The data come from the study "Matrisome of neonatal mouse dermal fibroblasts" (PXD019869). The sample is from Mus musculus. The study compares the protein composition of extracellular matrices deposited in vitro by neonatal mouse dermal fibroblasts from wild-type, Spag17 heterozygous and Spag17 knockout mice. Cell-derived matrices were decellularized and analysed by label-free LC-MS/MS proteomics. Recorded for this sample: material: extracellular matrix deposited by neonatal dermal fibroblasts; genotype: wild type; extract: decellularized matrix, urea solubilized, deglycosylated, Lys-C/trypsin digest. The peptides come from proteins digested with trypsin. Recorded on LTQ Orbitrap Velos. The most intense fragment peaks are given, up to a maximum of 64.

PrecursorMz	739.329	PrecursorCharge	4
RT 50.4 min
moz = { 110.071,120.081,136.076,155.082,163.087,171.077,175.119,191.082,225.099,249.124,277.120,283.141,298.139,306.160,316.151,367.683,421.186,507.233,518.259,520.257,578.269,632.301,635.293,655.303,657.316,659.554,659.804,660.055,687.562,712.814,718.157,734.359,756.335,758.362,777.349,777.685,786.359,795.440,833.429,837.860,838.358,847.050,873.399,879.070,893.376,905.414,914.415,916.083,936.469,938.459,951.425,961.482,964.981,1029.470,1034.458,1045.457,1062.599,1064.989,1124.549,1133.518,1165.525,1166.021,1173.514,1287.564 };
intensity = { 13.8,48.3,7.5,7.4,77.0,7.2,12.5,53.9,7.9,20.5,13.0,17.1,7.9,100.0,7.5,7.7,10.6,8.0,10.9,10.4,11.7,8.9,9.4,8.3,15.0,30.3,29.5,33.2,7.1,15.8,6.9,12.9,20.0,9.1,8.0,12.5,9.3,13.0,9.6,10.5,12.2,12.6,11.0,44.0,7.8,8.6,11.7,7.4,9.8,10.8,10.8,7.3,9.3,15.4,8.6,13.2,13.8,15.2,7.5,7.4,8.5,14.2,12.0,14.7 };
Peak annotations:
* 175.119 = y1 +R
* 306.160 = y2 +M
* 421.186 = y3 +D
* 520.257 = y4 +V
* 657.316 = y5 +H
* 786.359 = y6 +E
* 914.415 = y7 +Q
* 1045.457 = y8 +M
* 1173.514 = y9 +Q
* 1287.564 = y10 +N
* 712.814 = y11++ +H
* 756.335 = y12++ +S
* 837.860 = y13++ +Y
* 951.425 = y15++ +VQ
* 1029.470 = y17++ +GV
* 1064.989 = y18++ +A
* 1133.518 = y19++ +H
* 635.293 = y22++++ +GQS
* 879.070 = y23+++ +P
* 659.554 = y23++++
* 191.082 = b1 +[Carbamyl]-F
* 893.376 = y14-NH3++
* 163.087 = a1
* 155.082 = PG internal
* 225.099 = SH internal
* 283.141 = PGQ internal
* 507.233 = PGQSH internal
* 578.269 = PGQSHA internal
* 110.071 = immonium H
* 120.081 = immonium F
* 136.076 = immonium Y
* 659.804 = y23++++ isotope
* 660.055 = y23++++ 2nd isotope
* 838.358 = y13++ isotope
Possible peptides:
1) [Carbamyl]-FEPGQSHAGVVQYSHNQMQEHVDMR [60%]
2) other [40%]
Neutral mass: 2953.287 Da